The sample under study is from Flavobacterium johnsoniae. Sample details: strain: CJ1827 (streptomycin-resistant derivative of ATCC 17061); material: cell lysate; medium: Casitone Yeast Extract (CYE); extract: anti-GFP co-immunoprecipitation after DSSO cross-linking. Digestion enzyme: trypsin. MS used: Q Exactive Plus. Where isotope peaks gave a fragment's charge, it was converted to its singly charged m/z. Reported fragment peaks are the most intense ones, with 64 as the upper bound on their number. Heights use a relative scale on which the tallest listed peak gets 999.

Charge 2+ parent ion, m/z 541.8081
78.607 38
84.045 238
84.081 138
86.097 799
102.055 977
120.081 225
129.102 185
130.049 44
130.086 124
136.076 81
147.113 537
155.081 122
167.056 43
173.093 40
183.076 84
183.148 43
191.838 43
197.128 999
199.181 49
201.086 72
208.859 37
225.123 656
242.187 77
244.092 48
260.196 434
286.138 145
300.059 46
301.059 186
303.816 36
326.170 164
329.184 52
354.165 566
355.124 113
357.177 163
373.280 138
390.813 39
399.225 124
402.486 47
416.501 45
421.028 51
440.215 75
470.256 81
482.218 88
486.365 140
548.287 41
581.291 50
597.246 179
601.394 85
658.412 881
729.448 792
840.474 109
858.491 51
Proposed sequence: [Gln->pyro-Glu]-QLEAGDLILK [99%]
Theoretical neutral mass: 1081.6019 Da; Precursor error: -0.3 ppm; Intensity explained: 84%; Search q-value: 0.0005; Order not fixed by the main ion series: Q1-L2
Labelled peaks: 197.128: a2+, 102.055: Imm-E, 658.412: y6+, 86.097: Imm-L/I, 729.448: y7+, 225.123: b2+, 354.165: b3+, 147.113: y1+, 260.196: y2+, 84.045: a1+, 129.102: y1-H2O+, 597.246: b6+, 326.170: a3+, 357.177: AGDL internal, 286.138: GDL internal, 486.365: y4+, 84.081: Imm-K-NH3, 373.280: y3+, 399.225: GDLI internal, 130.086: y1-NH3+, 840.474: y8-H2O+, 601.394: y5+, 183.076: EA-H2O internal, 242.187: y2-H2O+, 201.086: EA internal, 858.491: y8+, 244.092: AGD internal, 173.093: EA-CO internal